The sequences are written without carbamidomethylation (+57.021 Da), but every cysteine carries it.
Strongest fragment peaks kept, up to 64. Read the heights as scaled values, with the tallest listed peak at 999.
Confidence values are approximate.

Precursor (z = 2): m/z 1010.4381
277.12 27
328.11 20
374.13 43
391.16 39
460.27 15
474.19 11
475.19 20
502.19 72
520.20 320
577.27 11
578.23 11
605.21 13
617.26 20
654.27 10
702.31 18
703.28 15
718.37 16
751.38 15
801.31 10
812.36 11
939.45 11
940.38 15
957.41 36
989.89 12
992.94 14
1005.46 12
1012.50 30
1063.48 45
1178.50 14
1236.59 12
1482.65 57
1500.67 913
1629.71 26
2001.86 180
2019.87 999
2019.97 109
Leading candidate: QDFEPPQDSEEEELEAK (0.90)
Modified residues: none; Molecular formula: C85H126N20O37; Calculated monoisotopic mass: 2018.8593 Da; Share of listed intensity explained: 84%; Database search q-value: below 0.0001; From protein: Otolith matrix protein OMM-64-like (LOC115175560, A0A674EHC8); Measured neutral mass: 2018.862 Da; Stretches of unproven order: Q1-F3, P6-Q7, S9-E11, L14-K17
Annotated peaks: 277.12 internal FE; 374.13 b3-NH3; 391.16 b3; 460.27 y4; 502.19 b4-H2O; 520.20 b4; 617.26 b5; 702.31 y12^2+; 718.37 y6; 940.38 b8-NH3; 957.41 b8; 1063.48 y9; 1178.50 y10; 1482.65 y13-H2O; 1500.67 y13; 1629.71 y14; 2019.87 parent

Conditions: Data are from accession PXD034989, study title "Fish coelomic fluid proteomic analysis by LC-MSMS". The protease used was trypsin. Mass spectrometer used: timsTOF Pro.